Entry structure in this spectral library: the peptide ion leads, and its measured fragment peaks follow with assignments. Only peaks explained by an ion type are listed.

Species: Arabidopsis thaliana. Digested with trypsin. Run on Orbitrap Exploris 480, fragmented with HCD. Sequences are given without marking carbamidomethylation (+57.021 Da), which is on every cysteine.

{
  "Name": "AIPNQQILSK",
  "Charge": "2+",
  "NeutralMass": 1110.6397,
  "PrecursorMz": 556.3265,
  "peakList": [[927.523, 614, "y8"], [830.463, 414, "y7"], [813.435, 190, "y7-NH3"], [716.422, 208, "y6"], [581.299, 282, "int(PNQQI)"], [464.259, 771, "y8++"], [340.158, 219, "int(PNQ)"], [234.142, 348, "y2"], [185.126, 202, "b2"], [157.131, 933, "a2"], [147.111, 322, "y1"], [130.084, 238, "y1-NH3"], [129.100, 999, "y1-H2O"]]
}
Assignment confidence: firm

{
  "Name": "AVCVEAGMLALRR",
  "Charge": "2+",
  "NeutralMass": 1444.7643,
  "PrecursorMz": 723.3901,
  "peakList": [[1098.593, 426, "y10-NH3"], [1016.559, 330, "y9"], [999.521, 503, "y9-NH3"], [870.486, 455, "y8-NH3"], [816.472, 315, "y7"], [799.446, 352, "y7-NH3"], [638.328, 687, "y11++"], [444.261, 692, "y8++"], [389.141, 296, "int(CVE)"], [331.137, 978, "b3"], [260.101, 359, "int(VC)"], [232.108, 473, "int(VC-CO)"], [175.117, 866, "y1"], [171.111, 365, "b2"], [143.115, 751, "a2"], [133.041, 999, "Imm-C(cam)"]]
}
Assignment confidence: firm